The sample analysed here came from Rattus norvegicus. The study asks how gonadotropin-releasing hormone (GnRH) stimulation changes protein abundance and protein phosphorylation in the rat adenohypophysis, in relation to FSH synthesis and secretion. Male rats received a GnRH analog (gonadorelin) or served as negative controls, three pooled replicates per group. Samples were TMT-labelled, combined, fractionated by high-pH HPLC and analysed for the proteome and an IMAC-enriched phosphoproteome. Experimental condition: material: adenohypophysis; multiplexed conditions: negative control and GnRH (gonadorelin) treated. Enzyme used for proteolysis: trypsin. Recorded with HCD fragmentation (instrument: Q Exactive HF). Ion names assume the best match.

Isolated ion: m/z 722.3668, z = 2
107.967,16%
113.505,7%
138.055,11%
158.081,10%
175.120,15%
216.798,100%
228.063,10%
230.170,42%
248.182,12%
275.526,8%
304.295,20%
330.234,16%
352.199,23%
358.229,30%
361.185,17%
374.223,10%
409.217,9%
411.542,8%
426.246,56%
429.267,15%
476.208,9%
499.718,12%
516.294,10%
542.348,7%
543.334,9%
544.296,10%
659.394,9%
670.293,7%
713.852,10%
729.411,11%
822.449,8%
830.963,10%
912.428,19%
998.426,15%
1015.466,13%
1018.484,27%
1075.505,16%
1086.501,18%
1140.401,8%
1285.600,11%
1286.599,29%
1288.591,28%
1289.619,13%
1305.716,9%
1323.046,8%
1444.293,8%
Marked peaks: 175.120 y1 | 426.246 y4 | 1015.466 y10 | 1086.501 y11 | 358.229 b1 | 429.267 b2 | 516.294 b3 | 729.411 b6 | 1018.484 b8 | 1075.505 b9 | 352.199 y3-NH3 | 409.217 y4-NH3 | 499.718 y10-NH3^2 | 330.234 a1 | 713.852 precursor-NH3^2 | 230.170 tag ion
Sequence: [+229.1629]-QASGGVC[+57.0215]EGPPR
Reliability: 99%
Chemical formula: C56[13C]4H99N18[15N]O20S
Error: +3.6 ppm
Explained intensity: 42%
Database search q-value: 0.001
Protein match: ADAMTS-like protein 2 (Adamtsl2, A6JTK4)
Residues: 420-431
Order taken from the database: G4-V6, C7-E8